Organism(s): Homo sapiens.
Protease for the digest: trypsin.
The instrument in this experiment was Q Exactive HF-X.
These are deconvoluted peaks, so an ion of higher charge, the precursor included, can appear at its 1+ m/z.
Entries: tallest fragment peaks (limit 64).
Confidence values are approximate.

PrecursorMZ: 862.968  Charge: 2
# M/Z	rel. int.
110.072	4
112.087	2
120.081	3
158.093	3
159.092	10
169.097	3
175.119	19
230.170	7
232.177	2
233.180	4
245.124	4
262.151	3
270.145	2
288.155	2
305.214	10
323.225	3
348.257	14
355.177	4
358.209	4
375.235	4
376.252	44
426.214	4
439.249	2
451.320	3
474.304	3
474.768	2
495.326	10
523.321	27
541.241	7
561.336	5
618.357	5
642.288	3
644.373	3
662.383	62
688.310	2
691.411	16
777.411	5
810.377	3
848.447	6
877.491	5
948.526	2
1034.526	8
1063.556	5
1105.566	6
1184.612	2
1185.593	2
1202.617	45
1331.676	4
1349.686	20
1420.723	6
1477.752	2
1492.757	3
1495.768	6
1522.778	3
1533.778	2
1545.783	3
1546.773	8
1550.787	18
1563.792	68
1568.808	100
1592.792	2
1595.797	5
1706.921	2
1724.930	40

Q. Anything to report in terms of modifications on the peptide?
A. Yes, a TMTpro tag on the N-terminus.

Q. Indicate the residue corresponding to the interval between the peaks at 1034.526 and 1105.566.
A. gap=71.040; residue=alanine (A); residue mass=71.037

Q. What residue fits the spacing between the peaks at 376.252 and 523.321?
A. The residue mass of phenylalanine (F) is 147.068, which matches the gap of 147.069.

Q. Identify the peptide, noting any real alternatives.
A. [TMTpro]-AFPAWADTSVLSR [high, 99%]

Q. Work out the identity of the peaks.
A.
imm(R-NH3) 112.087
imm(F) 120.081
y(1)-NH3 158.093
imm(W) 159.092
int(PA) 169.097
y(1) 175.119
y(2)-NH3 245.124
y(2) 262.151
int(TSV-H2O) 270.145
int(TSV) 288.155
tag ion 305.214
a(1) 348.257
int(PAW) 355.177
y(3)-NH3 358.209
y(3) 375.235
b(1) 376.252
int(PAWA) 426.214
y(4) 474.304
a(2) 495.326
b(2) 523.321
int(PAWAD) 541.241
y(5) 561.336
int(PAWADT) 642.288
y(6)-H2O 644.373
y(6) 662.383
b(4) 691.411
y(7) 777.411
y(8) 848.447
b(5) 877.491
b(6) 948.526
y(9) 1034.526
b(7) 1063.556
y(10) 1105.566
y(11)-H2O 1184.612
y(11)-NH3 1185.593
y(11) 1202.617
y(12)-H2O 1331.676
y(12) 1349.686
parent 1724.930